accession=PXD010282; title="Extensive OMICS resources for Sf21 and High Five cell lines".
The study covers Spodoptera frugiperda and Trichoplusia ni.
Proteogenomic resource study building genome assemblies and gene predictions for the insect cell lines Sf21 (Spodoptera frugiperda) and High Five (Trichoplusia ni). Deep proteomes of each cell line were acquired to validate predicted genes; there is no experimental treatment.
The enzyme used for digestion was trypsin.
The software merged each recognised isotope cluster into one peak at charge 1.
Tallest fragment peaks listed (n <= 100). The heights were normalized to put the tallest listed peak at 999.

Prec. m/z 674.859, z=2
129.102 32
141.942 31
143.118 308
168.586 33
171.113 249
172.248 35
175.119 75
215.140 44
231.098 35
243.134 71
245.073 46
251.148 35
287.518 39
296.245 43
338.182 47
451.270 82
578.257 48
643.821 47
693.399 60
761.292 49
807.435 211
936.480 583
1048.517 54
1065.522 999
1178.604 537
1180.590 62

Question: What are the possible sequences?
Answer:
1) AVIEENEIIYR (firm)

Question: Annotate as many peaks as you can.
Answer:
  1065.522 y8
  936.480 y7
  1178.604 y9
  143.118 a2
  171.113 b2
  807.435 y6
  451.270 y3
  175.119 y1
  243.134 internal-IE
  693.399 y5
  338.182 y2
  215.140 internal-IE-CO

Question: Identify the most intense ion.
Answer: m/z 1065.522 represents y8, namely the last 8 residues (EENEIIYR), charge 1+.

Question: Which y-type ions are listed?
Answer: y1, y2, y3, y5, y6, y7, y8 and y9.

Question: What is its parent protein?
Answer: Dihydrolipoyllysine-residue succinyltransferase component of 2-oxoglutarate dehydrogenase complex, mitochondrial (LOC113492358, A0A7E5VBH2, Trichoplusia ni), residues 320 to 330.

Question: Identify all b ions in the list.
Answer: b2.